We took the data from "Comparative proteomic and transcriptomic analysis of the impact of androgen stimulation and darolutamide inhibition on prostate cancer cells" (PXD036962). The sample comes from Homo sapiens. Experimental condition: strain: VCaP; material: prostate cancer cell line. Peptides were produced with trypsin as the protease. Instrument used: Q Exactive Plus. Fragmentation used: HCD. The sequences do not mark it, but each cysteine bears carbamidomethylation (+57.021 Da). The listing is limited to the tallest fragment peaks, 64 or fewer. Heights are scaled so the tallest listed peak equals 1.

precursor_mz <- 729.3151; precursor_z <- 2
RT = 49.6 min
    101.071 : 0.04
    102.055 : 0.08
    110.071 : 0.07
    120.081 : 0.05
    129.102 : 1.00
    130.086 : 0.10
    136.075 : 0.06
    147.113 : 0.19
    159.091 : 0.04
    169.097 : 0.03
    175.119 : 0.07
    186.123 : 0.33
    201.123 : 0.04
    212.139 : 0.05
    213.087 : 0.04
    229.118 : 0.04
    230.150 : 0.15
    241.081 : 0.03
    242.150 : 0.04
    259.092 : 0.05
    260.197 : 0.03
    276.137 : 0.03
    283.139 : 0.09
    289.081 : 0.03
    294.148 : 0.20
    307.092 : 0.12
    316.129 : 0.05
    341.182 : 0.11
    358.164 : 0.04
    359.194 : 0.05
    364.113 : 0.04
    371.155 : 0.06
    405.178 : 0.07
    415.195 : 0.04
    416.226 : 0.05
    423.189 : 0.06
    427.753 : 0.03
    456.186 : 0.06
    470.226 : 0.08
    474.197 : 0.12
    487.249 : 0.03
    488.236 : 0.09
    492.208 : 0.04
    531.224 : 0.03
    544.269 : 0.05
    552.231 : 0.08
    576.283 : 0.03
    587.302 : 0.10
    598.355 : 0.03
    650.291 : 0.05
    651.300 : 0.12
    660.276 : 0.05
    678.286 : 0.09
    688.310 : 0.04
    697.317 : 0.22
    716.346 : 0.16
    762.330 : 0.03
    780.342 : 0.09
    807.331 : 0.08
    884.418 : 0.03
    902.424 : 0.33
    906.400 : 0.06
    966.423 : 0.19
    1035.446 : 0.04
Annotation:
ion	m/z
y1	147.113
y2	294.148
y3	423.189
y4	552.231
y5	651.300
y6	780.342
y7	966.423
b2	307.092
b3	364.113
b4	492.208
b5	678.286
b6	807.331
b7	906.400
b8	1035.446
y1-18	129.102
y1-17	130.086
y2-64	230.150
y2-18	276.137
y3-64	359.194
y3-18	405.178
y4-64	488.236
y5-64	587.302
y6-64	716.346
y6-18	762.330
y7-64	902.424
b2-18	289.081
b4-18	474.197
b5-18	660.276
a5	650.291
p-64^2	697.317
int(WEV)	415.195
immonium E	102.055
immonium Y	136.075
immonium W	159.091
Peptide call: (+27.99)-YDGKWEVEEM(+15.99)K (high)
Molecular formula: C64H92N14O23S; Error: -1.6 ppm; Explained intensity: 71%; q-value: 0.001; Protein match: Calnexin (CANX, P27824); Position in protein: 100-110; Observed mass: 1456.616 Da; Residues whose order the peaks leave open: Y1-D2